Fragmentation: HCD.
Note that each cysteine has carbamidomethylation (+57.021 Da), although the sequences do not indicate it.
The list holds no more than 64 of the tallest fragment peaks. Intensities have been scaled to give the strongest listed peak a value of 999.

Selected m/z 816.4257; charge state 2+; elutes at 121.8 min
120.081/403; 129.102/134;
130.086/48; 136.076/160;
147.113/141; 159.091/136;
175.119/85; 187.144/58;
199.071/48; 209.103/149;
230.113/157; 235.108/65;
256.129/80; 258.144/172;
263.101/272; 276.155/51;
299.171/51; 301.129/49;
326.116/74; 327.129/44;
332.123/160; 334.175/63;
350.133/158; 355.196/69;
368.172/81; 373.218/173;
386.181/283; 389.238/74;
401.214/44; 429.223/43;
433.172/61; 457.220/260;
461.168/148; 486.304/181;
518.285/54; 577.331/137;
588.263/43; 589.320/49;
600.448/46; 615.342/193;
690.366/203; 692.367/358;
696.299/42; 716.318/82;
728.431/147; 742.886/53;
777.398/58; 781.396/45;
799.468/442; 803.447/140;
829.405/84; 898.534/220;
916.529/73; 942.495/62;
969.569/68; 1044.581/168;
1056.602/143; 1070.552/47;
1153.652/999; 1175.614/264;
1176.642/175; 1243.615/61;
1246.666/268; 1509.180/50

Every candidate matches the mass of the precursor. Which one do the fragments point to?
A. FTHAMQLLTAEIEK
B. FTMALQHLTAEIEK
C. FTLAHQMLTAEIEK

Answer: A (FTHAMQLLTAEIEK). How many b and y ions match? 20 for A, 12 for B and 12 for C.

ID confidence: firm
Peak identities: 120.081 Imm-F, 129.102 y1-18, 130.086 y1-17, 147.113 y1, 209.103 internal HA, 258.144 y2-18, 276.155 y2, 368.172 b3-18, 386.181 b3, 389.238 y3, 429.223 a4, 457.220 b4, 518.285 y4, 588.263 b5, 589.320 y5, 690.366 y6, 692.367 y12^2, 716.318 b6, 742.886 y13^2, 803.447 y7, 829.405 b7, 898.534 y8-18, 916.529 y8, 942.495 b8, 1044.581 y9, 1175.614 y10, 1243.615 b11, 1246.666 y11